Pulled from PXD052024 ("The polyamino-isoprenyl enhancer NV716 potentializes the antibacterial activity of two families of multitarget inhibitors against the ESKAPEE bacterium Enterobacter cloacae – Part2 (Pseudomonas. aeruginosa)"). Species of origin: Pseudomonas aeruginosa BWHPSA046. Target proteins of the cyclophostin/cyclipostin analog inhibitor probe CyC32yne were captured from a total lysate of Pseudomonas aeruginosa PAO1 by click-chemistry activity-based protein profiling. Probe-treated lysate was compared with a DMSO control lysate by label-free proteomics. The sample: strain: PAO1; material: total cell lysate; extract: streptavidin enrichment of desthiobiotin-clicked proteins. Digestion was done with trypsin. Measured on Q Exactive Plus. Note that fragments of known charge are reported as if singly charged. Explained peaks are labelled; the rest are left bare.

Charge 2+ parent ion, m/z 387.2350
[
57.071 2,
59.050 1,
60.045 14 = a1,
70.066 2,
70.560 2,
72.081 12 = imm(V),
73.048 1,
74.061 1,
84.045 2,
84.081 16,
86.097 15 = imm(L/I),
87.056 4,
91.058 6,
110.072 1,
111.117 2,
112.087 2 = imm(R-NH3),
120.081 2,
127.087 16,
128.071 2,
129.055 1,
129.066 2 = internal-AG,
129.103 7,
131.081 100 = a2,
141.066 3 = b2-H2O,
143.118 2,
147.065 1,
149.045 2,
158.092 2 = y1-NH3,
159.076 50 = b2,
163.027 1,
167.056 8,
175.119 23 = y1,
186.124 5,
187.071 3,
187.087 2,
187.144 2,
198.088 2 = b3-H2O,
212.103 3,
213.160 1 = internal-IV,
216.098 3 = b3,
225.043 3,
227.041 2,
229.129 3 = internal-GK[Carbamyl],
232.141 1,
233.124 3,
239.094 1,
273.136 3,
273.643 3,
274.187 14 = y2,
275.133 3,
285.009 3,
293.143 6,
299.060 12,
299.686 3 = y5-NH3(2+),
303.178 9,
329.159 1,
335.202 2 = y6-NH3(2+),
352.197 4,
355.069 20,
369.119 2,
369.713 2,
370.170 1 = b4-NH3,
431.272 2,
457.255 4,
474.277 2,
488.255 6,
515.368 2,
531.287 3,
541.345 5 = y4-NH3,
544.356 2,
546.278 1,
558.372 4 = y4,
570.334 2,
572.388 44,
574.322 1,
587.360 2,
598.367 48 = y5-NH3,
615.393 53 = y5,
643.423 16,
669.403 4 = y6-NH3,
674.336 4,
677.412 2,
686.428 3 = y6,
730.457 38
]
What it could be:
- SAGK[Carbamyl]IVR (confidence 0.90)
Modified residues: carbamylation on K4; Chemical formula: C32H60N12O10; Precursor mass error: -0.1 ppm; Share of listed intensity explained: 55%; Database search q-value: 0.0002; Protein: Small ribosomal subunit protein uS2 (rpsB, O82850); Residues: 75-81; Protein's organism: Pseudomonas aeruginosa; Neutral mass: 772.455 Da; Stretches of unproven order: K4-I5